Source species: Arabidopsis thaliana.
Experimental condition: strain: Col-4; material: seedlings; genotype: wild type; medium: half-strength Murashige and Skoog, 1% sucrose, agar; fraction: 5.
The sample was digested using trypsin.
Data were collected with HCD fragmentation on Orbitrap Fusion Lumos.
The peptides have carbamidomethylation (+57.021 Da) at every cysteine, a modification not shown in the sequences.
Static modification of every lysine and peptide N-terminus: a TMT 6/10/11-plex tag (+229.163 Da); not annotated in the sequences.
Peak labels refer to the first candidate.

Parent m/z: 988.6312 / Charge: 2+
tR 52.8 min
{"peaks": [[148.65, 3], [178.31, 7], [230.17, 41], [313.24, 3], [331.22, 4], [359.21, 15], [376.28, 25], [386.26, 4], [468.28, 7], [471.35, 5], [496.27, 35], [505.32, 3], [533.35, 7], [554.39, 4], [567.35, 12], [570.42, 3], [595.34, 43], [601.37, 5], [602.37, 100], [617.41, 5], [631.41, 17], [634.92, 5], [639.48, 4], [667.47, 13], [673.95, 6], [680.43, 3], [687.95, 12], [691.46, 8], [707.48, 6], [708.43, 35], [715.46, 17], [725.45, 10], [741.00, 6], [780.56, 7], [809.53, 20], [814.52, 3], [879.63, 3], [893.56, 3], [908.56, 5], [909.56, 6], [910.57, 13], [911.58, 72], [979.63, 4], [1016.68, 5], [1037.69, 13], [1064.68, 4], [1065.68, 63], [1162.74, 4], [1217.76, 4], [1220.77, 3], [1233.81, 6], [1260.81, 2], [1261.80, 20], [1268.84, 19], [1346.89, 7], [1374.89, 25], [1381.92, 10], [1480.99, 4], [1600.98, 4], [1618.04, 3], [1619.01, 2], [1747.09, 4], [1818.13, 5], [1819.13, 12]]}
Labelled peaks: 376.28 y1 +K, 505.32 y2 +E, 602.37 y3 +P, 715.46 y4 +I, 814.52 y5 +V, 911.58 y6 +P, 1268.84 y7 +K, 634.92 y7++, 1381.92 y8 +I, 691.46 y8++, 1480.99 y9 +V, 741.00 y9++, 1618.04 y10 +H, 809.53 y10++, 359.21 b1 +E, 496.27 b2 +H, 595.34 b3 +V, 708.43 b4 +I, 1065.68 b5 +K, 533.35 b5++, 1162.74 b6 +P, 1261.80 b7 +V, 631.41 b7++, 1374.89 b8 +I, 687.95 b8++, 1600.98 b10 +PE, 331.22 a1, 468.28 a2, 567.35 a3, 680.43 a4, 1037.69 a5, 1233.81 a7, 1346.89 a8, 979.63 prec-H2O++, 471.35 internal-IK, 554.39 internal-KPV, 570.42 internal-VIK, 667.47 internal-VIKP, 707.48 internal-HVIK, 230.17 cleaved tag
ID: EHVIKPVIPEK, probability 99%
Formula: C84[13C]12H161N18[15N]3O22
Monoisotopic mass: 1975.2439 Da
Precursor error: +2.0 ppm
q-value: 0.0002
Order not shown by the fragments: none